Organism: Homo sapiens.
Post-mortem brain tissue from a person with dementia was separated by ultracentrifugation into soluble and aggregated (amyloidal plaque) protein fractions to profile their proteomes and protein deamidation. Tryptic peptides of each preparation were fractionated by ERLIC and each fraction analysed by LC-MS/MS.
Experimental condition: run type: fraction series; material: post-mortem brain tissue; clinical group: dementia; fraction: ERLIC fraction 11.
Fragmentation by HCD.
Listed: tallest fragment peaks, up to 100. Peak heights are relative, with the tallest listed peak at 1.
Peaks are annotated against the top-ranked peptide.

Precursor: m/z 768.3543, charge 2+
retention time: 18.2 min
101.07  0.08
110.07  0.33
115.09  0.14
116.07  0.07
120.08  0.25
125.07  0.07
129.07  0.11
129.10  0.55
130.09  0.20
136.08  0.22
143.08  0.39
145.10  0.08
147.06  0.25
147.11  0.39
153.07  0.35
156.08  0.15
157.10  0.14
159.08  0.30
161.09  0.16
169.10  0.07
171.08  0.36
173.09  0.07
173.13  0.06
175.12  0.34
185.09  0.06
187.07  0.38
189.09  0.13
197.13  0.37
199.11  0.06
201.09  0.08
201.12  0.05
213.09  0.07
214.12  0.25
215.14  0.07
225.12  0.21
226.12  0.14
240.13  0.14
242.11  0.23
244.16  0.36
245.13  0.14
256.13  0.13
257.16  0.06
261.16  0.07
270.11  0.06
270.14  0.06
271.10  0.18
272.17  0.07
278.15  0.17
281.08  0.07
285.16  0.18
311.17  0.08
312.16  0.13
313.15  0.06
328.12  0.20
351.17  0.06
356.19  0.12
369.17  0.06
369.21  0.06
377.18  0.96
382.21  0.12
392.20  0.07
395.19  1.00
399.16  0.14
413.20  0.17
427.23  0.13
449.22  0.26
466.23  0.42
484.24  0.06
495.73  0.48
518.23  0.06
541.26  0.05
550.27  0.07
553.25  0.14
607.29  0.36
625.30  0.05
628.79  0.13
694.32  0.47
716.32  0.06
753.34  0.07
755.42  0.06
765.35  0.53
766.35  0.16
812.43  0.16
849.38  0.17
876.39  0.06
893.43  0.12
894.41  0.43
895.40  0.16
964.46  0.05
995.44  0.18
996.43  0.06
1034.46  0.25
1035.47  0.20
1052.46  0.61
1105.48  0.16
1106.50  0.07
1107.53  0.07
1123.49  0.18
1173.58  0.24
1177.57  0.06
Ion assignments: 147.11 is y1; 278.15 is y2; 392.20 is y3; 449.22 is y4; 550.27 is y5; 607.29 is y6; 694.32 is y7; 765.35 is y8; 894.41 is y9; 995.44 is y10; 1052.46 is y11; 1123.49 is y12; 225.12 is b2; 312.16 is b3; 413.20 is b4; 484.24 is b5; 541.26 is b6; 129.10 is y1-H2O; 130.09 is y1-NH3; 876.39 is y9-H2O; 1034.46 is y11-H2O; 1105.48 is y12-H2O; 553.25 is y12-H2O^2+; 395.19 is b4-H2O; 466.23 is b5-H2O; 753.34 is b8-H2O; 197.13 is a2; 101.07 is Q immonium
Assignment: [Gln->pyro-Glu]-QISTAGTEASGTGNMK
Est. probability: 99%
Modifications: cyclisation to pyroglutamate on the N-terminus | Formula: C61H102N18O26S | Theoretical neutral mass: 1534.6933 Da | Precursor mass error: +0.5 ppm | Intensity explained: 40% | Cleavages seen: 14 of 15 | Precursor neutral mass: 1534.694 Da